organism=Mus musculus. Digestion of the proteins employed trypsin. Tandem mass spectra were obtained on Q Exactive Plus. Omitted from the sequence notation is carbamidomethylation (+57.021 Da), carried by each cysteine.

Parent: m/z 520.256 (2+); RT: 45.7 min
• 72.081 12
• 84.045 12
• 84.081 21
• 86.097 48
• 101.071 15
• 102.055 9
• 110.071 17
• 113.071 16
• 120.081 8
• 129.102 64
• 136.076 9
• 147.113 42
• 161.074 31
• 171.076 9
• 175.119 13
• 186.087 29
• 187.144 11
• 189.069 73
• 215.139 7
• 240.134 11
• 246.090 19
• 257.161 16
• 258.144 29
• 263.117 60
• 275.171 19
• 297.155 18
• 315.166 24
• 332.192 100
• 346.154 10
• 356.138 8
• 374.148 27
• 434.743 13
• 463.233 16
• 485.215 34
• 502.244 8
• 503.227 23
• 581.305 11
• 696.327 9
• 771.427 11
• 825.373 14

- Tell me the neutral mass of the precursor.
  1038.497 Da = 2 × (m/z − 1.00728).

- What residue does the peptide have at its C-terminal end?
  R, arginine.

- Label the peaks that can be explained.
  175.119 [y1 +R] | 581.305 [y5] | 696.327 [y6 +D] | 825.373 [y7 +E] | 215.139 [b2 +LT] | 257.161 [y2-17] | 187.144 [a2] | 72.081 [V immonium] | 84.045 [E-18 immonium] | 86.097 [L/I immonium] | 102.055 [E immonium] | 136.076 [Y immonium]

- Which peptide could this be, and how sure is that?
  - LTEDSGYVR	near certain

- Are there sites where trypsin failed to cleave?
  None were missed.

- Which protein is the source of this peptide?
  A-kinase anchor protein 5 (Akap5, D3YVF0), residues 138 to 146.

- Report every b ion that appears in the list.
  b2.

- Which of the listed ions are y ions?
  y1, y5, y6 and y7.